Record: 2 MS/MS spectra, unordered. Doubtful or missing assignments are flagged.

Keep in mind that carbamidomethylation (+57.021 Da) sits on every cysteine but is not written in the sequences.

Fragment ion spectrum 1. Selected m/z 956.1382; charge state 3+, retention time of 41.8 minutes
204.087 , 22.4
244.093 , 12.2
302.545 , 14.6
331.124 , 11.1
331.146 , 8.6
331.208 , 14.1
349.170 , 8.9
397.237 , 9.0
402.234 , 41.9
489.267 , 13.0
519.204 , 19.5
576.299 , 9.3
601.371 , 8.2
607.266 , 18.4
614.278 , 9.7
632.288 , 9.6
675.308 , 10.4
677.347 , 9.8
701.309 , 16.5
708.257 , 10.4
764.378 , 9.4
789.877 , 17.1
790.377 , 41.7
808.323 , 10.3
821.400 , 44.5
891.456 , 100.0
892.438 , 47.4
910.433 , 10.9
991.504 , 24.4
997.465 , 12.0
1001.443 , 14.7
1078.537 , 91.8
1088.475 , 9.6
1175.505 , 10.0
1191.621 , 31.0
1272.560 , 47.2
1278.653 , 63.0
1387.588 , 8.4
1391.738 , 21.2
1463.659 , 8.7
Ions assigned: no ion series assigned
Call: no confident match

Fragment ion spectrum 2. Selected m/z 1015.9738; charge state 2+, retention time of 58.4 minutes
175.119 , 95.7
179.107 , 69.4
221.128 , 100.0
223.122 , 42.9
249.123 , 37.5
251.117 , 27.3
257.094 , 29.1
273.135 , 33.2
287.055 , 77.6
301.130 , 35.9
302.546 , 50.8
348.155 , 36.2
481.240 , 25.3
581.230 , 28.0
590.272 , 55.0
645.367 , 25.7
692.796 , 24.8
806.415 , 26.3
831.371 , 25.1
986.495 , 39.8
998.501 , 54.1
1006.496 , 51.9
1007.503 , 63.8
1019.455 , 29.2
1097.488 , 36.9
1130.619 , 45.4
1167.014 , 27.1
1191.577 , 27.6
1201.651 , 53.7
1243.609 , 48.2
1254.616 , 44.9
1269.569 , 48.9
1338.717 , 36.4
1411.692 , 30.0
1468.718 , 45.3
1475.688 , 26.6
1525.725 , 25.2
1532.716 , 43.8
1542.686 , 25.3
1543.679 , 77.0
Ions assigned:
- y1 +R, 175.119
- y7, 645.367
- y14, 1475.688
- y15 +G, 1532.716
- y14-CH4SO, 1411.692
- y15-CH4SO, 1468.718
- b6-H2O, 481.240
Call: SGPGTVGPDGEWM[+15.9949]VGAAIGTR (0.55); or anything else (0.45)

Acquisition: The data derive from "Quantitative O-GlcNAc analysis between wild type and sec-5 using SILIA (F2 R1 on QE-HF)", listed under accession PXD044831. The sample was obtained from Arabidopsis thaliana. The study tests whether the O-GlcNAc transferase homolog SECRET AGENT (SEC) is a major contributor to protein O-GlcNAcylation in Arabidopsis. Wild-type and sec-5 mutant seedlings were metabolically labelled with 14N or 15N (SILIA), mixed, enriched for glycopeptides, fractionated and quantified at MS1 (DDA) and MS2 (PRM) levels. Recorded for this sample: strain: Col-0; material: whole seedlings; time: 14 days growth; medium: Hoagland nitrogen-free medium with KNO3 (14N) or K15NO3 (15N); extract: LWAC O-GlcNAc glycopeptide enrichment, high-pH reverse-phase fraction; mixed conditions: wild type and sec-5 mutant (14N/15N label swap replicates F2 or R1). Cleavage enzyme: trypsin. Recorded with HCD fragmentation (instrument: Q Exactive HF).